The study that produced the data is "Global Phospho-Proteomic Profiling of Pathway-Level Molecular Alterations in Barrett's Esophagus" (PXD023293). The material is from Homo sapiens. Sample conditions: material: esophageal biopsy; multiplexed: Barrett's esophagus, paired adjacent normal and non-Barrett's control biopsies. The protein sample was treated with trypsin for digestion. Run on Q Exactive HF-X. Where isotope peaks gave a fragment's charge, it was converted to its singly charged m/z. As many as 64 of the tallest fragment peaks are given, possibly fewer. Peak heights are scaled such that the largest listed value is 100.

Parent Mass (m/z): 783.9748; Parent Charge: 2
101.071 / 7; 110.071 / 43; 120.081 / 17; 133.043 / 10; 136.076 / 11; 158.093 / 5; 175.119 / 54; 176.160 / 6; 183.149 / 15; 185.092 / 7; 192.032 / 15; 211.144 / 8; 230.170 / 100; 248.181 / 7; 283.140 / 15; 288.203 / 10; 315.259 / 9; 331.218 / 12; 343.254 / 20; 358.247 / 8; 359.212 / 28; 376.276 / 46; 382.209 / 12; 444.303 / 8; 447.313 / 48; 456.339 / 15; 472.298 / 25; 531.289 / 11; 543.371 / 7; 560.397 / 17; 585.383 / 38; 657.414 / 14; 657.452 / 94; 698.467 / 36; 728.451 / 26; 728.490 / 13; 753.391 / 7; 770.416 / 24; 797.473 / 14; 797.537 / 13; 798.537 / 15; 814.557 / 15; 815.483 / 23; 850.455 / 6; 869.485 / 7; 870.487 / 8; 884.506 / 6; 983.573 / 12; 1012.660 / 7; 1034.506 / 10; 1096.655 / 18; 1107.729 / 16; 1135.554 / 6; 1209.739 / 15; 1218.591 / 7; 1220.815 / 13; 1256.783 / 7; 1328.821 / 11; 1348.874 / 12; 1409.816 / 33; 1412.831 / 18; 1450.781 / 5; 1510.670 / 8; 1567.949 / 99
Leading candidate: [TMT6plex]-ELLIVPGQVVDR
Confidence: near certain, 99%
Also possible: n/a
Modifications: a TMT 6/10/11-plex tag on the N-terminus | Elemental formula: C68[13C]4H124N17[15N]O20 | Explained intensity: 31% | Bonds covered: 6 of 11 | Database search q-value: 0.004 | Source protein: Polyunsaturated fatty acid lipoxygenase ALOX15B (ALOX15B, O15296) | Precursor neutral mass: 1565.935 Da
Annotation:
- imm(Q), 101.071
- y1-NH3, 158.093
- y1, 175.119
- whole tag, 230.170
- int PGQ, 283.140
- a1, 331.218
- b1, 359.212
- int VPGQ, 382.209
- a2, 444.303
- b2, 472.298
- b3, 585.383
- b4, 698.467
- y7-NH3, 753.391
- y7, 770.416
- b5, 797.537
- y8, 869.485